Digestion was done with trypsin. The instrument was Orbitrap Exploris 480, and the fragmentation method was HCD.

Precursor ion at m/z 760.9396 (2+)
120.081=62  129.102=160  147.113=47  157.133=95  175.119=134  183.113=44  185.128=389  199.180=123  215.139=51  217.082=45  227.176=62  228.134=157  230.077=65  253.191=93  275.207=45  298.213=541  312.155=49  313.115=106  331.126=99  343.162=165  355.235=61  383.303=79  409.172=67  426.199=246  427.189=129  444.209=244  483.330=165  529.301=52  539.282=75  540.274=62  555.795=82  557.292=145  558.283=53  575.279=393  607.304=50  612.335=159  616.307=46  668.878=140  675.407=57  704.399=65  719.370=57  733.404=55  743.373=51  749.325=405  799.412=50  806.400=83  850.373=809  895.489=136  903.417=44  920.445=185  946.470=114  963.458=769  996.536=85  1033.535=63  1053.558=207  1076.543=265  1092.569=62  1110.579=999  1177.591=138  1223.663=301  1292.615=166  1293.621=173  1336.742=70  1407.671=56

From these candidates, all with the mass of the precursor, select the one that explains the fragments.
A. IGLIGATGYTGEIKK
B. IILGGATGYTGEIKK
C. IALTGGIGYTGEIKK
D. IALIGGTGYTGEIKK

Answer D: IALIGGTGYTGEIKK.

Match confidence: 0.99
Peaks accounted for: 129.102 (y1-H2O); 147.113 (y1); 157.133 (a2); 185.128 (b2); 228.134 (internal IGG); 275.207 (y2); 298.213 (b3); 355.235 (internal ALIG); 555.795 (y11(2+)); 612.335 (y12(2+)); 668.878 (y13(2+)); 675.407 (y6); 704.399 (y14(2+)); 895.489 (y8); 996.536 (y9); 1053.558 (y10); 1092.569 (y11-H2O); 1110.579 (y11); 1223.663 (y12); 1336.742 (y13)
Apparently also in the isolation window: LANHLSYFTTTINSADSNGKK, charge 3, m/z 761.39; its peaks: 719.370 (y7); 799.412 (b7); 806.400 (y8); 920.445 (y9); 1033.535 (y10)